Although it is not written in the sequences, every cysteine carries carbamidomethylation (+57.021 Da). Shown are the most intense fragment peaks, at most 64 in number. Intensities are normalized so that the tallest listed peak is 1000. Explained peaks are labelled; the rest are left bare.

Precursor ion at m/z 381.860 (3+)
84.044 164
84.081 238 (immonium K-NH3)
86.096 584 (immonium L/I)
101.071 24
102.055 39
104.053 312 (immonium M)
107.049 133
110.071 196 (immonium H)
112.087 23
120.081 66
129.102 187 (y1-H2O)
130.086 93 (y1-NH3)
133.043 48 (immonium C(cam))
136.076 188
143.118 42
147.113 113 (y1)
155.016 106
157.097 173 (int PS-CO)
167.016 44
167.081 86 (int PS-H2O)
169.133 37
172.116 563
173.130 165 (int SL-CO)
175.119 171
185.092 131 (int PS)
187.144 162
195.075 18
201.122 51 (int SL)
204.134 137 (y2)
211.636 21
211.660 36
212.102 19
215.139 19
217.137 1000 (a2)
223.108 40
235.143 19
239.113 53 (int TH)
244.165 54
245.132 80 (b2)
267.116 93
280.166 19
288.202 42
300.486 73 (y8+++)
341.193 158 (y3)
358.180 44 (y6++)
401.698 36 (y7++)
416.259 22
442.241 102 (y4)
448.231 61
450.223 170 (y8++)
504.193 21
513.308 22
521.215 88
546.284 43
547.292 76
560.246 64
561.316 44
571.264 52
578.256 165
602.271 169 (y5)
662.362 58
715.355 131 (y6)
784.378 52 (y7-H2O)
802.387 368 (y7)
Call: MIPSLCTHGK
Probability: 99%
Elemental formula: C48H82N14O14S2
Calculated monoisotopic mass: 1142.5576 Da
Share of listed intensity explained: 63%
Bond coverage: 8 of 9
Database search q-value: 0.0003
Source protein: Fibrillin-1 (FBN1, P35555)
Location: 1034-1043
Measured neutral mass: 1142.558 Da

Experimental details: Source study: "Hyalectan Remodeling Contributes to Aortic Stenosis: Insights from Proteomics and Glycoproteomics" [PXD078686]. Material from Homo sapiens was analysed. Conditions of this sample: material: aortic valve leaflet; extract: 4 M guanidine hydrochloride extract (core matrisome), deglycosylated. Proteins were subjected to digestion with trypsin. Instrument and fragmentation method: Q Exactive HF, HCD.